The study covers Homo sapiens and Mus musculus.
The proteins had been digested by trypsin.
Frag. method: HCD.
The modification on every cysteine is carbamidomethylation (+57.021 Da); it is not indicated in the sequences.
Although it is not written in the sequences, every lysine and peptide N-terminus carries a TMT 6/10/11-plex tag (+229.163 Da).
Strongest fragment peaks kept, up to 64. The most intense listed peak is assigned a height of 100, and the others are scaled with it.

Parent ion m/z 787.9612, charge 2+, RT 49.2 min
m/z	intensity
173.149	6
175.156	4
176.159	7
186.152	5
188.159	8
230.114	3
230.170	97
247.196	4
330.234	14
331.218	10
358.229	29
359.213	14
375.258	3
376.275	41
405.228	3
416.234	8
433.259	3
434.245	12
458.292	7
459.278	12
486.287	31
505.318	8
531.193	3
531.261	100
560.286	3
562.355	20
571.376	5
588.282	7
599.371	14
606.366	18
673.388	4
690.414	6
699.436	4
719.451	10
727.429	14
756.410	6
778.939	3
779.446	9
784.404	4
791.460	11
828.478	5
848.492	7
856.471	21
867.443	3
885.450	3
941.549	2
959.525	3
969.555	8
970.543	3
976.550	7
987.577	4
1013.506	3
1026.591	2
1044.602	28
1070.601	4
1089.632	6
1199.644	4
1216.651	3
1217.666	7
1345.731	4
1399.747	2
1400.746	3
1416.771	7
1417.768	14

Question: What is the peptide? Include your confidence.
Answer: QQLQEITEK - 99%

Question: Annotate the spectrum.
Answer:
- 230.17: whole tag
- 330.23: a1
- 358.23: b1
- 376.28: y1
- 416.23: y5-NH3²⁺
- 458.29: a2
- 486.29: b2
- 505.32: y2
- 571.38: a3
- 599.37: b3
- 606.37: y3
- 699.44: a4
- 719.45: y4
- 727.43: b4
- 779.45: precursor-NH3²⁺
- 828.48: a5
- 848.49: y5
- 856.47: b5
- 959.53: y6-NH3
- 969.56: b6
- 976.55: y6
- 1070.60: b7
- 1089.63: y7
- 1199.64: b8

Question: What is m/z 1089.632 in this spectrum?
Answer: That's y7 at m/z 1089.632, in other words the last 7 residues (LQEITEK), charge 1+.

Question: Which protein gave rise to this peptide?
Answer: Collectin-12 (Colec12, Q8K4Q8, Mus musculus), residues 120 to 128.